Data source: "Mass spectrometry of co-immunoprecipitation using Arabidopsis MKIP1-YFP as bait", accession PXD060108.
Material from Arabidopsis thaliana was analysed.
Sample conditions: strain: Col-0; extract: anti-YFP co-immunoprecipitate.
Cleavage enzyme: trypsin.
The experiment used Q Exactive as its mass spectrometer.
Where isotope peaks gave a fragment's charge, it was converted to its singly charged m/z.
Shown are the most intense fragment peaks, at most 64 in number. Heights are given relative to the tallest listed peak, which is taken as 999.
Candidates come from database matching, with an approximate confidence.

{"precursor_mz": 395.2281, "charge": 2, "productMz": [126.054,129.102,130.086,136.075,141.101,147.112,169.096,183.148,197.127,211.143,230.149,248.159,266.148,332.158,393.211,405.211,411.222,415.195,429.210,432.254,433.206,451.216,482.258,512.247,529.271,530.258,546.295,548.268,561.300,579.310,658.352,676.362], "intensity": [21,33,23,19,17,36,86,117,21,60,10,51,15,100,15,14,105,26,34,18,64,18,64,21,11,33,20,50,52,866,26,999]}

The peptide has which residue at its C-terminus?
That is lysine (K).

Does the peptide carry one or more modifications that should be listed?
No, there is none to report.

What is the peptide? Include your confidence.
IPPAYTK
Assignment confidence: 0.99

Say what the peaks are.
y1 147.112, y2 248.159, y3 411.222, y4 482.258, y5 579.310, y6 676.362, b2 211.143, y1-H2O 129.102, y1-NH3 130.086, y2-H2O 230.149, y3-H2O 393.211, y5-H2O 561.300, y6-H2O 658.352, a2 183.148, internal-PA-CO 141.101, internal-PA 169.096, internal-PPA 266.148, internal-PAY 332.158, internal-PPAY 429.210, internal-PAYT 433.206, internal-PPAYT 530.258, imm. Y 136.075